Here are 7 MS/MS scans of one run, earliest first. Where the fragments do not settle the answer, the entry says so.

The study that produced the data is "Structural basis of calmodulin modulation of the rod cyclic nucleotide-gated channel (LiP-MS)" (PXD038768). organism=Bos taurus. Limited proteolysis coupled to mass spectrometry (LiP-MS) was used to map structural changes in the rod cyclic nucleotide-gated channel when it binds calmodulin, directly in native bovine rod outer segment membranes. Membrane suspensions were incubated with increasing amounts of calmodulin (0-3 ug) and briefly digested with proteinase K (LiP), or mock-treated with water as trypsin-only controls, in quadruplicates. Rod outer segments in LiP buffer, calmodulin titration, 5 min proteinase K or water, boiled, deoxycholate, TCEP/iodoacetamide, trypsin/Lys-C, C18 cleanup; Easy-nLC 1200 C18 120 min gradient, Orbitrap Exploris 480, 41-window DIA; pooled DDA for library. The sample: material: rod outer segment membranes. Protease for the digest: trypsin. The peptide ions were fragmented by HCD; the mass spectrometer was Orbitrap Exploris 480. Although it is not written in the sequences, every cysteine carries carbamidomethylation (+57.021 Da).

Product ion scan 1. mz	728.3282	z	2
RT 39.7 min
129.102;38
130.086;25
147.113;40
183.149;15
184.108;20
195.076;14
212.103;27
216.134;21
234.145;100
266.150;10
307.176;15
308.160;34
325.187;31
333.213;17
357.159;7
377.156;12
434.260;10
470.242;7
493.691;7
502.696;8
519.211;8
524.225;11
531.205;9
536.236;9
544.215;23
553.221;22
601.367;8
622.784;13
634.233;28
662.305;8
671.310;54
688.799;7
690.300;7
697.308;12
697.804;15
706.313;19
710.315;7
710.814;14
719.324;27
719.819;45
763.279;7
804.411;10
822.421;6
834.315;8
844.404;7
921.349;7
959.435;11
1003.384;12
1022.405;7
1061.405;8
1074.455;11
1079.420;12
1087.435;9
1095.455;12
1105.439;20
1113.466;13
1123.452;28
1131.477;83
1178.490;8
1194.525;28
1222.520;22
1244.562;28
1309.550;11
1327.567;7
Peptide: NPLGDDEASTTVSK, carrying a sodium ion in place of a proton (+21.982 Da) at an undetermined site
Certainty: 0.90
Marked peaks: y1 at 147.113, y2 at 234.145, y3 at 333.213, y4 at 434.260, y8 at 822.421, y9 at 959.435, y10 at 1074.455, y11 at 1131.477, y12 at 1244.562, y12(2+) at 622.784, y13(2+) at 671.310, b2 at 212.103, b3 at 325.187, b7 at 763.279, b8 at 834.315, b9 at 921.349, b10 at 1022.405, b11 at 1123.452, b12 at 1222.520, b13 at 1309.550, y1-18 at 129.102, y1-17 at 130.086, y2-18 at 216.134, y8-18 at 804.411, y11-18 at 1113.466, y13-18(2+) at 662.305, b2-17 at 195.076, b3-18 at 307.176, b3-17 at 308.160, b11-18 at 1105.439, a2 at 184.108, a11 at 1095.455, a12 at 1194.525, parent-18(2+) at 719.324, parent-17(2+) at 719.819

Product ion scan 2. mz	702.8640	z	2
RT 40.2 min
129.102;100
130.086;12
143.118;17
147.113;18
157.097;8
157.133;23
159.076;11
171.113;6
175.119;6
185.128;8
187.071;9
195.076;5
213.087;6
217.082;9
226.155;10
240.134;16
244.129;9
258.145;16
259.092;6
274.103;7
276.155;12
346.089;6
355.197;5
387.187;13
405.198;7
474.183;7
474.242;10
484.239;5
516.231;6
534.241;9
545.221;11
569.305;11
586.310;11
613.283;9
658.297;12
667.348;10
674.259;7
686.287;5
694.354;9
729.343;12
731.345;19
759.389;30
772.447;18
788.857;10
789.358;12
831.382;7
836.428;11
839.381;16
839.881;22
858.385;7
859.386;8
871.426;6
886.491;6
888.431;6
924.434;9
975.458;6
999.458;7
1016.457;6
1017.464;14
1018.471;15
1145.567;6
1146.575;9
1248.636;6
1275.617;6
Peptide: GVSSSTNPFRPQK
Certainty: 0.80
Lower-ranked matches: something else 0.20
Marked peaks: y1 at 147.113, y6 at 772.447, y7 at 886.491, y11 at 1248.636, b2 at 157.097, b3 at 244.129, y1-17 at 130.086, y2-17 at 258.145, y3-17 at 355.197, a2 at 129.102, parent-17(2+) at 694.354

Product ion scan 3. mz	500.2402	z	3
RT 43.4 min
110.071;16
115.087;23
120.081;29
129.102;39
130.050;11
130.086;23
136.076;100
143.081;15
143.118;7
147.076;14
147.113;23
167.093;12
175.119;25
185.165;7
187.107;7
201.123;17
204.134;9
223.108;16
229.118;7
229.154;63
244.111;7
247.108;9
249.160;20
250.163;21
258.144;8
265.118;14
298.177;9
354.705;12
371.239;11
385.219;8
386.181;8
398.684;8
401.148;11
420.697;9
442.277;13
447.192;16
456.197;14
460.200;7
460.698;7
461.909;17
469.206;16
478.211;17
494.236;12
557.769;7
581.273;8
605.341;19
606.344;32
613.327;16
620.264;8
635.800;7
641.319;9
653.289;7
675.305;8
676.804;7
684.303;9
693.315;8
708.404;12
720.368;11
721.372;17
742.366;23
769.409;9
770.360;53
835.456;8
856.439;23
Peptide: LDLRDDKDTIEK with a calcium ion in place of two protons (+37.947 Da); the site is not settled
Certainty: 0.75
Lower-ranked matches: something else 0.25
Marked peaks: y1 at 147.113, y6(2+) at 386.181, y10(2+) at 635.800, y11(2+) at 693.315, b2 at 229.118, b5 at 613.327, b11(2+) at 676.804, y1-18 at 129.102, y1-17 at 130.086, y2-18 at 258.144, y11-18(2+) at 684.303, a2 at 201.123, parent-18(3+) at 494.236

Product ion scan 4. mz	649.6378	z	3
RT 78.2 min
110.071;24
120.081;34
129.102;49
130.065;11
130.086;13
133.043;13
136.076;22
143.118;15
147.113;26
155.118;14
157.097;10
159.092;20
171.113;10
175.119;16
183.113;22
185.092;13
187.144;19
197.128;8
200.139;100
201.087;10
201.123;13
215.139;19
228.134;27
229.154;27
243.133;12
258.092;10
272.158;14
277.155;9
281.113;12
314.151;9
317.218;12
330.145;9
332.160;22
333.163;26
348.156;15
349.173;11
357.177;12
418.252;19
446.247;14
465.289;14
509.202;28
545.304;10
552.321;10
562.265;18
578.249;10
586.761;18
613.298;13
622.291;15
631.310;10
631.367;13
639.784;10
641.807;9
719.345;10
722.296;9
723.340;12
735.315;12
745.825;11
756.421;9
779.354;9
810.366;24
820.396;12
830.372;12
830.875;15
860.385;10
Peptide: NLEAVETLGSTSTICSDK and a sodium ion in place of a proton (+21.982 Da), position not fixed by the fragments
Certainty: 0.90
Marked peaks: y1 at 147.113, y3 at 349.173, y4 at 509.202, y5 at 622.291, y6 at 723.340, y7 at 810.366, y16(2+) at 860.385, b2 at 228.134, b3 at 357.177, b7 at 779.354, y1-18 at 129.102, y1-17 at 130.086, a2 at 200.139, internal TLG at 272.158, imm C(cam) at 133.043

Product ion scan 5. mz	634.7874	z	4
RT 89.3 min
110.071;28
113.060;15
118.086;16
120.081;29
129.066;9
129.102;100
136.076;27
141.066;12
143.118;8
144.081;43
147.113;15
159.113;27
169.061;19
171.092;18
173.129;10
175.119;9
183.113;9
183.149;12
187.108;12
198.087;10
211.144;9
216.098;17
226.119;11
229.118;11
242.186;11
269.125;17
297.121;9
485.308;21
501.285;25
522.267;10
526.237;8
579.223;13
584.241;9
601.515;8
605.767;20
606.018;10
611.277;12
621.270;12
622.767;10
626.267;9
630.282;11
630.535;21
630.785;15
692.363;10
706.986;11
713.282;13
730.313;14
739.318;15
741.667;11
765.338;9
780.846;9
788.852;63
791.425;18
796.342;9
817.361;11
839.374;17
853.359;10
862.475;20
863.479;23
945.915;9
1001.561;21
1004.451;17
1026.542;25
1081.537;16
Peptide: QGGASQSDKTPEELFHPLGADSQV, carrying a calcium ion in place of two protons (+37.947 Da) at an undetermined site
Certainty: 0.40
Lower-ranked matches: something else 0.60
Marked peaks: y1 at 118.086, y11(2+) at 611.277, y14(2+) at 788.852, y15(2+) at 839.374, y18(2+) at 1004.451, y20(3+) at 741.667, y2-17 at 229.118, b2-17 at 169.061, b4-17 at 297.121, b8-18 at 713.282, parent-18(4+) at 630.282, parent-17(4+) at 630.535, internal GAS-18 at 198.087, internal GAS at 216.098, imm H at 110.071, imm F at 120.081, parent-17(4+) isotope at 630.785

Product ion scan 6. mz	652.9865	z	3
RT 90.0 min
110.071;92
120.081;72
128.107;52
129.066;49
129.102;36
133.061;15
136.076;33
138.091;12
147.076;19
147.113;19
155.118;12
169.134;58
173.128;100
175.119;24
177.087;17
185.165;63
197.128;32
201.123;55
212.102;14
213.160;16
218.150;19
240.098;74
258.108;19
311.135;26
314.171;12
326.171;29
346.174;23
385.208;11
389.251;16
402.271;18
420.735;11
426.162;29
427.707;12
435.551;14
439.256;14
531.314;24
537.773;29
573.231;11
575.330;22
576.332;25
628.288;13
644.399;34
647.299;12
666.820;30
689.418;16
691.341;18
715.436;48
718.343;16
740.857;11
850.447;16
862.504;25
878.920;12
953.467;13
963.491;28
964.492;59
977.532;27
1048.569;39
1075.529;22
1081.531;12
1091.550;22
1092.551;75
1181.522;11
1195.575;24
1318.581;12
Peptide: VTPVELHDYVQNHFTSA
Certainty: 0.50
Lower-ranked matches: something else 0.50
Marked peaks: y2 at 177.087, y10 at 1181.522, y11 at 1318.581, y15(2+) at 878.920, b2 at 201.123, a2 at 173.128, internal PVE at 326.171, internal PVEL at 439.256, internal PVELHD at 691.341, imm H at 110.071, imm F at 120.081, imm Y at 136.076

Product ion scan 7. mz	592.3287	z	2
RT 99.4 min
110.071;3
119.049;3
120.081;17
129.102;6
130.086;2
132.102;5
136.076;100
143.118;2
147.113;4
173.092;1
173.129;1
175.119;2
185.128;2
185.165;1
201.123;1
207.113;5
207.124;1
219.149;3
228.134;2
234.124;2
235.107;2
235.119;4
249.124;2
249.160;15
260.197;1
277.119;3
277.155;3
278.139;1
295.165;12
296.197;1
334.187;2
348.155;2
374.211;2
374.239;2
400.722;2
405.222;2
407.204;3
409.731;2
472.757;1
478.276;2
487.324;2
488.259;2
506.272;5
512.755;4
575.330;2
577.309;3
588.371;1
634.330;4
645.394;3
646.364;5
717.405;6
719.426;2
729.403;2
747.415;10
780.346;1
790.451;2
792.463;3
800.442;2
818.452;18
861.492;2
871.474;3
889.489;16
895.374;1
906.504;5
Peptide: YLNFGTLNLK as its M+1 isotope
Certainty: 0.95
Marked peaks: y1 at 147.113, y2 at 260.197, y3 at 374.239, y4 at 487.324, y5 at 588.371, y6 at 645.394, y7 at 792.463, y8 at 906.504, b2 at 277.155, y1-18 at 129.102, y1-17 at 130.086, a2 at 249.160, internal LN at 228.134, imm F at 120.081, imm Y at 136.076